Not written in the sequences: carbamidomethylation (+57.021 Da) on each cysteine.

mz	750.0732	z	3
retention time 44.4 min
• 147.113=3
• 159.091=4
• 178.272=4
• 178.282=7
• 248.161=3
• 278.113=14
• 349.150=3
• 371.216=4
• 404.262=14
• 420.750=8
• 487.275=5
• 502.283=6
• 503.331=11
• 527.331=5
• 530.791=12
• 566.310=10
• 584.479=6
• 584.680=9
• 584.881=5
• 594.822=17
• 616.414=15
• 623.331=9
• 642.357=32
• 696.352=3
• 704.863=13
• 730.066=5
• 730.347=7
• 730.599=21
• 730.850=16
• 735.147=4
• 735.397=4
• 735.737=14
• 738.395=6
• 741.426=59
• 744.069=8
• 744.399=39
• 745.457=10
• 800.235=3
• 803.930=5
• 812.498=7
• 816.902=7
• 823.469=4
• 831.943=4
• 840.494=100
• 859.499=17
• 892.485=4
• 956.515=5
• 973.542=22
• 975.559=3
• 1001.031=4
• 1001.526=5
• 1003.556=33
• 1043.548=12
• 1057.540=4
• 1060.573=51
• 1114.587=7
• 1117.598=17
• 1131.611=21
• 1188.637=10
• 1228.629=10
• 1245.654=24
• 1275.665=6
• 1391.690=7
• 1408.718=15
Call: [+43.0058]-TRIIDVVYNASNNELVRTK, probability 0.75
Measured neutral mass: 2247.198 Da
Matched peaks: 147.113 = y1 | 248.161 = y2 | 278.113 = int. YN | 349.150 = int. YNA | 371.216 = b6^2 | 404.262 = y3 | 420.750 = b7^2 | 487.275 = y8^2 | 502.283 = b8^2 | 503.331 = y4 | 527.331 = b4 | 530.791 = y9^2 | 566.310 = y10^2 | 594.822 = b10^2 | 616.414 = y5 | 623.331 = y11^2 | 642.357 = b5 | 696.352 = y12-NH3^2 | 704.863 = y12^2 | 741.426 = b6 | 744.069 = prec-H2O^3 | 744.399 = prec-NH3^3 | 745.457 = y6 | 803.930 = y14^2 | 812.498 = a7 | 816.902 = b14^2 | 823.469 = b7-NH3 | 840.494 = b7 | 859.499 = y7 | 956.515 = y8-NH3 | 973.542 = y8 | 975.559 = a8 | 1001.031 = b17^2 | 1001.526 = b17^2 M+1 | 1003.556 = b8 | 1043.548 = y9-NH3 | 1060.573 = y9 | 1114.587 = y10-NH3 | 1117.598 = b9 | 1131.611 = y10 | 1188.637 = b10 | 1228.629 = y11-NH3 | 1245.654 = y11 | 1275.665 = b11 | 1391.690 = y12-NH3 | 1408.718 = y12

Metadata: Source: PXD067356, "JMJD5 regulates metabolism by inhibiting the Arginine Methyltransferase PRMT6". Species listed for the study: Homo sapiens and Mus musculus. Sample details: genotype: JMJD5 wild type. enzyme=trypsin. The measurements used Orbitrap Fusion Lumos as the mass spectrometer and HCD for fragmentation.